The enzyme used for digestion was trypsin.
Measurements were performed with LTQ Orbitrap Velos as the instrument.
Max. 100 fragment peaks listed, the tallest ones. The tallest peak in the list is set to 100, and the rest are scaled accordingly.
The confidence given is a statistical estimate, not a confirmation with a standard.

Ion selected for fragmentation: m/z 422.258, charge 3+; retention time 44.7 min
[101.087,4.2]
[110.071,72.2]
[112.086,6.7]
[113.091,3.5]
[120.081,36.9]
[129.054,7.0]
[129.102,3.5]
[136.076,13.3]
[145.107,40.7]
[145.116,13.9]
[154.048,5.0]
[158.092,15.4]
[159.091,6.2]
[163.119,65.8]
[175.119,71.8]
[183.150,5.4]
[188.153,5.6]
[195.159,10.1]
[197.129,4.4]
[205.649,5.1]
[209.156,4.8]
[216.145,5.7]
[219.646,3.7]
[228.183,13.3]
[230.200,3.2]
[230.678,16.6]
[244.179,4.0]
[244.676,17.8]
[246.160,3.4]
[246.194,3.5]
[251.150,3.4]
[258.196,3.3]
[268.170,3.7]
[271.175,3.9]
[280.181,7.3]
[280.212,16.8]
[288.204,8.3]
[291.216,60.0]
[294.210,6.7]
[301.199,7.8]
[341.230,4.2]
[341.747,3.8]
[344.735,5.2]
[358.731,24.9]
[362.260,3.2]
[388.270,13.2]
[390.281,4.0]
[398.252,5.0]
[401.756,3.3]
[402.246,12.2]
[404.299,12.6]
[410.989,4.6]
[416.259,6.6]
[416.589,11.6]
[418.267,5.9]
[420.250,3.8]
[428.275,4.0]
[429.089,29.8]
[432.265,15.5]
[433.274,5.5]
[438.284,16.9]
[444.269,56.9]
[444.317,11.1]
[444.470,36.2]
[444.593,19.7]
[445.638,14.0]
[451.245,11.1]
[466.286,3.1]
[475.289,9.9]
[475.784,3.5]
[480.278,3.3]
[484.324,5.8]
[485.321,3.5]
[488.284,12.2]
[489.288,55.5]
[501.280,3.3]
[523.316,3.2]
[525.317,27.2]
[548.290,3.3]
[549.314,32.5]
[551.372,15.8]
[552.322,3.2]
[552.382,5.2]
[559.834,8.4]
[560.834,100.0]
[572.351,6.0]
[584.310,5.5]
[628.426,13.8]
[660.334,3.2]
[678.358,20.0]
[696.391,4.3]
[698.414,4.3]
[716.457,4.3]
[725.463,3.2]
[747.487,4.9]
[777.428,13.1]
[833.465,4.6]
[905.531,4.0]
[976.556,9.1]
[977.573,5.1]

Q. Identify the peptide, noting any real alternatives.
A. (+144.10)-AK(+144.10)VEFNIR
Assignment confidence: 99%
Close rivals: none

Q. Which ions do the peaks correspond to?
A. R-NH3 immonium 112.09 | F immonium 120.08 | intact tag 145.11 | y1-NH3 158.09 | y1 175.12 | a1 188.15 | b1 216.15 | b2^2 244.68 | y2-NH3 271.18 | y2 288.20 | b3^2 294.21 | b4^2 358.73 | y3 402.25 | precursor-H2O^3 416.26 | precursor-NH3^3 416.59 | b5^2 432.27 | b6-H2O^2 480.28 | b6^2 489.29 | y7^2 525.32 | y4 549.31 | y5 678.36 | b4 716.46 | y6 777.43 | b6 977.57